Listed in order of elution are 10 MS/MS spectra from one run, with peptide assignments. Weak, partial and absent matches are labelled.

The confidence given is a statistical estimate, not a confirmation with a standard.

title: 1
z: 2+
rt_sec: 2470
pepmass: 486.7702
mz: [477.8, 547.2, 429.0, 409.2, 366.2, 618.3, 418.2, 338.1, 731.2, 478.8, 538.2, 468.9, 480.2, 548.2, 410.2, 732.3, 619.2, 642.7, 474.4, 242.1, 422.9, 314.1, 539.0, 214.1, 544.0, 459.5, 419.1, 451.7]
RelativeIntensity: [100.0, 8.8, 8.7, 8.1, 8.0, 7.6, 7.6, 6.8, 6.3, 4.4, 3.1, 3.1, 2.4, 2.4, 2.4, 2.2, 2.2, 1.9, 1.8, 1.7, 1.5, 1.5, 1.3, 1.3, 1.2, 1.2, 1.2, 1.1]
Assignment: QILAEEAAK
How sure: 0.99
Other contenders: none close
Monoisotopic mass: 971.5288 Da
Fragment matches:
p-H2O^2+ 477.8
y5 547.2
b4-NH3 409.2
y7^2+ 366.2
y6 618.3
y4 418.2
b3-NH3 338.1
y7 731.2
b5-NH3 538.2
y5 isotope 548.2
b4-NH3 isotope 410.2
y7 isotope 732.3
y6 isotope 619.2
b5-NH3 isotope 539.0
a2 214.1
y4 isotope 419.1

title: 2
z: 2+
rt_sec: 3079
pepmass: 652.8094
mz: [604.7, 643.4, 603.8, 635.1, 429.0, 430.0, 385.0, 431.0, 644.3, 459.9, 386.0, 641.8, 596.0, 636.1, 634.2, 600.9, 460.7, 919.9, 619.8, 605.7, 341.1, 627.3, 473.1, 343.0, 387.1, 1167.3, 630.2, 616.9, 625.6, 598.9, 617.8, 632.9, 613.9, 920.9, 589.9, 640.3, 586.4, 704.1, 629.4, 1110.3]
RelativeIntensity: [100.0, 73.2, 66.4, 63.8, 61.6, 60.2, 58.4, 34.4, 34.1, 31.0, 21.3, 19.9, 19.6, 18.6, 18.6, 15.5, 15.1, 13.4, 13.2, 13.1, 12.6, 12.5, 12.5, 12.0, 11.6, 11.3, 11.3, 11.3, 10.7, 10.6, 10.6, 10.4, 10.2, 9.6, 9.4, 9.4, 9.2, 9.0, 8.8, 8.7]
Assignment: HGDYAC(+57.02)PMIIK
How sure: 0.90
Other contenders: none close
Monoisotopic mass: 1303.6053 Da
Fragment matches:
p-H2O^2+ 643.4
b4 473.1
b6 704.1
y9 1110.3

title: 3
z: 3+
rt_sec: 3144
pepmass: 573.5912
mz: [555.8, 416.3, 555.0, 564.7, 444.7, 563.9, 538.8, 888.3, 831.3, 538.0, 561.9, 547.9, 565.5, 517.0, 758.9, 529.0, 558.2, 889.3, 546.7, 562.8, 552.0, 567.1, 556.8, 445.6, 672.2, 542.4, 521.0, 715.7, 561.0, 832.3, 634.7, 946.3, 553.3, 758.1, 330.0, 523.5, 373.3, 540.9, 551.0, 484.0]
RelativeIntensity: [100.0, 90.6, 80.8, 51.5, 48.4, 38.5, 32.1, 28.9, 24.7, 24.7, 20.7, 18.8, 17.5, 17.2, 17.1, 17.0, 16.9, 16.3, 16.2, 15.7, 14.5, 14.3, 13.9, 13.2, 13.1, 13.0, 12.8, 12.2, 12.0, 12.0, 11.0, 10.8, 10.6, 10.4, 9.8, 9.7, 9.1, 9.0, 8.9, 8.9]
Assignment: C(+57.02)KPGGC(+57.02)LDPPFGEER
How sure: 0.60
Other contenders: none close
Fragment matches:
y7^2+ 416.3
b8^2+ 444.7
b8 888.3
y7 831.3
b8 isotope 889.3
y13^2+ 715.7
y7 isotope 832.3
y8 946.3

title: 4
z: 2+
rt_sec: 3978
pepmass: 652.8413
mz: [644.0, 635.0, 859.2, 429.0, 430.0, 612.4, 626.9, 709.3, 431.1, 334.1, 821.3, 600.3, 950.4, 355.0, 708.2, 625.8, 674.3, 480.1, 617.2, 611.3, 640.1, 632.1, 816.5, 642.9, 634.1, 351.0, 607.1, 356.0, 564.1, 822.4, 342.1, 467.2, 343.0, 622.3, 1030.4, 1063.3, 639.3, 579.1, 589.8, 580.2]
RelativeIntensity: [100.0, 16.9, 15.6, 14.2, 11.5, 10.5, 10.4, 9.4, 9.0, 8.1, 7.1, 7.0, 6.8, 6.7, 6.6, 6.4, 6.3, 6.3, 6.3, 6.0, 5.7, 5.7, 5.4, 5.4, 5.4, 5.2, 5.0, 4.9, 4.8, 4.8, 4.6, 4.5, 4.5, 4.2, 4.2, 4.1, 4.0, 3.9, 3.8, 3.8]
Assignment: QLLEIEVEGM(+15.99)K
How sure: 0.99
Other contenders: none close
Monoisotopic mass: 1303.6694 Da
Fragment matches:
p-H2O^2+ 644.0
b6-NH3 709.3
y3-NH3 334.1
y7 821.3
y8 950.4
y4 480.1
y3 351.0
y7 isotope 822.4
b4-NH3 467.2

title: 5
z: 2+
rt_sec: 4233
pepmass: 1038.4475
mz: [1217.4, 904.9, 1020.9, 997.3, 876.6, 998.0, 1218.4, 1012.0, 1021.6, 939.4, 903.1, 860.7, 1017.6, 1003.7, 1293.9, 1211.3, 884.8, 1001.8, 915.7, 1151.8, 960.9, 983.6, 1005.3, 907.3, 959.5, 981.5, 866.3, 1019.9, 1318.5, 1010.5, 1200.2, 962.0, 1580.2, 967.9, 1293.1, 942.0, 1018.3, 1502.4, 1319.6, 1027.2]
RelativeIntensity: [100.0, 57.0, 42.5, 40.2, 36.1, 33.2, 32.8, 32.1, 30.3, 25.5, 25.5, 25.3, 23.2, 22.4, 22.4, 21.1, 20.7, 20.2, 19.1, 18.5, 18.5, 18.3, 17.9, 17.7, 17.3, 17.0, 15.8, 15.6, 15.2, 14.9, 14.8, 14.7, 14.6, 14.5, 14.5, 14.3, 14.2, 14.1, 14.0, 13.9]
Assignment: TPNNDSETPDEPFAWEAR
How sure: 0.90
Other contenders: none close
Monoisotopic mass: 2074.8868 Da
Fragment matches:
y10 1217.4
y7 876.6
y10 isotope 1218.4
y16^2+ or b9-NH3 939.4
y8 1005.3
y11 1318.5
b11 1200.2
y11 isotope 1319.6

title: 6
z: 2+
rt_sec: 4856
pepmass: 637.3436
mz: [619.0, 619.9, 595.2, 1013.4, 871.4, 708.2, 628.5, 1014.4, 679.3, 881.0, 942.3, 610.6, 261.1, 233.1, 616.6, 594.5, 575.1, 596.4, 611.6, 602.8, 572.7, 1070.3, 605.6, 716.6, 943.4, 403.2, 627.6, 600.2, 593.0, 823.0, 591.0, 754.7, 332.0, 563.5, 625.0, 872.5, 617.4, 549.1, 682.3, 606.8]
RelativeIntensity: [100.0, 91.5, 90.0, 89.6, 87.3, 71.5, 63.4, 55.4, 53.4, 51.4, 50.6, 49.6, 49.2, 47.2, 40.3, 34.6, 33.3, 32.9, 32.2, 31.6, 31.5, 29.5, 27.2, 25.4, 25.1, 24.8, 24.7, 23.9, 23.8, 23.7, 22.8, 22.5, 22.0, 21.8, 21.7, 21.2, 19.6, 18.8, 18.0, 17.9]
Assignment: LFAAYLYEVGK
How sure: 0.99
Other contenders: none close
Monoisotopic mass: 1272.6754 Da
Fragment matches:
y5 595.2
y9 1013.4
y7 871.4
y6 708.2
p-H2O^2+ 628.5
y9 isotope 1014.4
b6 679.3
y8 942.3
b2 261.1
a2 233.1
b9 1070.3
y8 isotope 943.4
b4 403.2
b3 332.0
y7 isotope 872.5

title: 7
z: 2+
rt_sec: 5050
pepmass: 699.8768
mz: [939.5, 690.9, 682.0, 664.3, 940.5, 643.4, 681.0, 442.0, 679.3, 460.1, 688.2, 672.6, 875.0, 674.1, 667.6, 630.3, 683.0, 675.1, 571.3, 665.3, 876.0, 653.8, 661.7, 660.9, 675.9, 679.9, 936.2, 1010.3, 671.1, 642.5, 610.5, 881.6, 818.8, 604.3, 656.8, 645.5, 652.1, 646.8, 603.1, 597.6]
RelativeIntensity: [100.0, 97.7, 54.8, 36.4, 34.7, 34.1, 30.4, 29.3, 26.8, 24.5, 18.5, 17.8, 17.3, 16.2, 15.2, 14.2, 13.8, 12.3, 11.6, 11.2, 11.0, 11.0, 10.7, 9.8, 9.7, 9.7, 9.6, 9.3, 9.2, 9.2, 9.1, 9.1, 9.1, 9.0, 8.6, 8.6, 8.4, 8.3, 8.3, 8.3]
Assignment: ADDGTPLVQLLEK
How sure: 0.90
Other contenders: none close
Monoisotopic mass: 1397.7402 Da
Fragment matches:
y8 939.5
p-H2O^2+ 690.9
y12^2+ 664.3
y8 isotope 940.5
b5-H2O 442.0
b5 460.1
y5 630.3
b10 1010.3

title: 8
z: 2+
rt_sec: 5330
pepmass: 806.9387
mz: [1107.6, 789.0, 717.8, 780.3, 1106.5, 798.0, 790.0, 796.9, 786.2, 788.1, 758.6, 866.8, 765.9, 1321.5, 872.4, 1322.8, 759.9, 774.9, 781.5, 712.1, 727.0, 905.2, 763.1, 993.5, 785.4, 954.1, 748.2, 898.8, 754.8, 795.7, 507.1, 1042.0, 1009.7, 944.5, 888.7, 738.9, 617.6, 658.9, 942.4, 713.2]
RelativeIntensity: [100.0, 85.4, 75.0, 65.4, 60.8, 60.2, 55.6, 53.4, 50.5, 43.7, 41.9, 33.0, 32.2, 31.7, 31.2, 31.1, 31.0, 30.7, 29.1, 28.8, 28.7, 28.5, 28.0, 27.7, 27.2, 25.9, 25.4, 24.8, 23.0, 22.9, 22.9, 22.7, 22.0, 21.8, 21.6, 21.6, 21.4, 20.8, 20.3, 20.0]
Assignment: YQSQPVYLFILNK
How sure: 0.90
Other contenders: none close
Monoisotopic mass: 1611.8661 Da
Fragment matches:
y9 1106.5
p-H2O^2+ 798.0
y11 1321.5
b4 507.1
y8 1009.7

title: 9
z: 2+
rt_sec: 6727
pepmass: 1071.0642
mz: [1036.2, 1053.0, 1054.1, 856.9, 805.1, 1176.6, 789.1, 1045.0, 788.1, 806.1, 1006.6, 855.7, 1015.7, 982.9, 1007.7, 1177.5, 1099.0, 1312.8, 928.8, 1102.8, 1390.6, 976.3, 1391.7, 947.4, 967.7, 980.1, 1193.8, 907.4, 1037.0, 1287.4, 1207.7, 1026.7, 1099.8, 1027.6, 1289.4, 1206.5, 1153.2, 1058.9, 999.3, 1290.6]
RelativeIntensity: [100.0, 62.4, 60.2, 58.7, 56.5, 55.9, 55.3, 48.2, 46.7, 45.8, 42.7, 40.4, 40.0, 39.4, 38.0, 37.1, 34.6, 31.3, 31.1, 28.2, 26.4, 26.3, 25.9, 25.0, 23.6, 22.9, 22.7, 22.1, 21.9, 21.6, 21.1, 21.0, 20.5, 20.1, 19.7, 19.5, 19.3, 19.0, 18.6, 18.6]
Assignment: YSVNTWTIGIVNFVVETAK
How sure: 0.90
Other contenders: none close
Monoisotopic mass: 2140.1205 Da
Fragment matches:
y11 1176.6
y14^2+ 789.1
y9 1006.6
y11 isotope 1177.5
y13 1390.6
y13 isotope 1391.7
b8-H2O 947.4
y8 907.4

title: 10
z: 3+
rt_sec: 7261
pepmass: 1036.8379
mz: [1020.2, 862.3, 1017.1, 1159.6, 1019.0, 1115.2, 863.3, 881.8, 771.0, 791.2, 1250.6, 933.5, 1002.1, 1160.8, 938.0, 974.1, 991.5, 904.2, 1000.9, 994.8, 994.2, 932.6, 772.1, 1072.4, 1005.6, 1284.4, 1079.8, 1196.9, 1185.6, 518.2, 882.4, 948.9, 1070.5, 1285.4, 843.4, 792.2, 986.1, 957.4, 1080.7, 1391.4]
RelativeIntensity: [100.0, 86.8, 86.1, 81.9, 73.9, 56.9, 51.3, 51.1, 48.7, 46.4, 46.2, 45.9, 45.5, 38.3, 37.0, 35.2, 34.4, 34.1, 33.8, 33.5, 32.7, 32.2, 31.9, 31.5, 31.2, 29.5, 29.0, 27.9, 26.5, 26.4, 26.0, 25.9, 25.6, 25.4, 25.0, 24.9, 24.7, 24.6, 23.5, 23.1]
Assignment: VDANWLC(+57.02)GGVIVDAQYIITSAAC(+57.02)IEDVR
How sure: 0.90
Other contenders: none close
Monoisotopic mass: 3107.5056 Da
Fragment matches:
y9 1020.2
y7 862.3
b22^2+ 1159.6
y18^2+ 1019.0
b21-H2O^2+ 1115.2
y7 isotope 863.3
b16^2+ 881.8
y6 791.2
y8 933.5
b17^2+ 938.0
b18^2+ 994.8
b10 1072.4
b12 1284.4
y22-NH3^2+ or y22-H2O^2+ 1196.9
b11 1185.6
y4 518.2
b12 isotope 1285.4
y6 isotope 792.2

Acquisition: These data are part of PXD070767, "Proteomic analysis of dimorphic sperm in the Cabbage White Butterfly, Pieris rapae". In terms of species, the sample is from Pieris rapae rapae. The study characterizes the sperm proteome of the Cabbage White butterfly, comparing fertilizing eupyrene sperm with anucleate apyrene sperm. Sperm morphs were separated by panning from wild-caught adult males, pooled three males per biological replicate (six per morph), and analyzed label-free with technical replicates. Recorded for this sample: health: wild-caught adult male. Proteolysis: trypsin. The measurements used Orbitrap Fusion Lumos as the mass spectrometer and CID for fragmentation. Fragment tolerance: 0.5 m/z.